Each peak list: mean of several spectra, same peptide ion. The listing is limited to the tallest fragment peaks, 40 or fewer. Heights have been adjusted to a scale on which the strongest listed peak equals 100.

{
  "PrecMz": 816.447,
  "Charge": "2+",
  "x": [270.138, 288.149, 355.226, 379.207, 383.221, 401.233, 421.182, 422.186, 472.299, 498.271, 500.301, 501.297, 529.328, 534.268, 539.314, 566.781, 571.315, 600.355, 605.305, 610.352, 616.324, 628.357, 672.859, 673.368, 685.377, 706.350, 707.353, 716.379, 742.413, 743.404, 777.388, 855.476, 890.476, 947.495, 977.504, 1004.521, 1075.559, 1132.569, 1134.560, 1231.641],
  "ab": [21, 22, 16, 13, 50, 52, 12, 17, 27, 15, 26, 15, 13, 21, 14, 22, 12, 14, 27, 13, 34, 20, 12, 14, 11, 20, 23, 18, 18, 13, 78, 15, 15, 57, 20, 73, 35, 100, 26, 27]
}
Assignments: 270.138 -> b(3)-H2O, 288.149 -> b(3), 379.207 -> internal-IQH, 383.221 -> b(4)-H2O, 401.233 -> b(4), 421.182 -> y(3), 472.299 -> a(5), 500.301 -> b(5), 501.297 -> b(5) 13C, 534.268 -> y(4), 539.314 -> b(6)-H2O, 566.781 -> y(12)++, 600.355 -> a(7), 605.305 -> y(5), 610.352 -> b(7)-H2O, 616.324 -> y(13)++, 628.357 -> b(7), 672.859 -> y(14)++, 673.368 -> y(14)++ 13C, 685.377 -> b(8), 706.350 -> y(6), 716.379 -> y(15)++, 742.413 -> b(9), 743.404 -> b(9) 13C, 777.388 -> y(7), 855.476 -> b(10), 890.476 -> y(8), 947.495 -> y(9), 1004.521 -> y(10), 1075.559 -> y(11), 1132.569 -> y(12), 1231.641 -> y(13)
Best hit: SLSLVGAGGIATAIQHH
Probability: 99%
Mods: none; Chemical formula: C71H118N22O22; Explained intensity: 86%; Backbone bonds with an ion: 13 of 16; Order not shown by the fragments: S1-L2, Q15-H17

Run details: The sample under study is from Zea mays. Peptides were fragmented with CID.